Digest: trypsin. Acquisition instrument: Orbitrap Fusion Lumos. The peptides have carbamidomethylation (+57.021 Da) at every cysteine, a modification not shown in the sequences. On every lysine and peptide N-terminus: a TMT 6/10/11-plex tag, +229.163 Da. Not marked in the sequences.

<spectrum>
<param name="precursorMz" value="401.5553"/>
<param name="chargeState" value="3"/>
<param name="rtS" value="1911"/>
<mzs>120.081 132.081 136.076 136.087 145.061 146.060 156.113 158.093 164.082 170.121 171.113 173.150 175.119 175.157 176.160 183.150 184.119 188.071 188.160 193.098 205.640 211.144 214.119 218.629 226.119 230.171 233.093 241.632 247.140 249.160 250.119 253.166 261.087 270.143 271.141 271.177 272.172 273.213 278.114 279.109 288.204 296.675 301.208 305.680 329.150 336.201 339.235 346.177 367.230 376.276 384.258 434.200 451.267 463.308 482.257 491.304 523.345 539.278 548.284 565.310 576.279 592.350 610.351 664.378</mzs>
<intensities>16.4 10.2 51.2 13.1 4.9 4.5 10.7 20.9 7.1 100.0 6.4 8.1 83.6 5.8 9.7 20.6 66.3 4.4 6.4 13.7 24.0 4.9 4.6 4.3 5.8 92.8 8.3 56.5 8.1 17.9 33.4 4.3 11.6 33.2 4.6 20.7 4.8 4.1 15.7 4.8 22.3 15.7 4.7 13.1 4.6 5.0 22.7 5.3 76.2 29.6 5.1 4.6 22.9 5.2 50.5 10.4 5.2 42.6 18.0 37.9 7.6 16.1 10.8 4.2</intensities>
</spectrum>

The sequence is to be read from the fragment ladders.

With a charge of 3+, the precursor at m/z 401.5553 amounts to 1201.644 Da as a neutral molecule.

y ladder (C-terminus first), start = water + proton (19.018):
y1 175.119: +156.101 = R
y2 288.204: +113.085 = L/I
y3 451.267: +163.063 = Y
y4 565.310: +114.043 = N
y5 664.378: +99.068 = V
How far from the last y ion to MH+? 538.27 = a gap, left open

Reading from the N-terminal end, the b series starts at a proton (1.007):
b1 367.230: +366.223 = H with the terminal +229.16
b2 482.257: +115.027 = D
b3 539.278: +57.021 = G

matched_peptide = HDGVNYIR; calculated_mass = 1201.641 Da. The mass differences alone cannot distinguish L from I.

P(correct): 99%
Labelled peaks: 230.171 = whole tag, 175.119 = y1, 367.230 = b1, 184.119 = b1++, 241.632 = b2++, 136.076 = immonium Y, 482.257 = b2, 539.278 = b3, 565.310 = y4, 250.119 = internal-NY-CO, 270.143 = b3++, 451.267 = y3, 339.235 = a1, 288.204 = y2, 158.093 = y1-NH3, 271.177 = y2-NH3, 548.284 = y4-NH3, 278.114 = internal-NY, 271.141 = internal-GVN, 214.119 = internal-VN, 664.378 = y5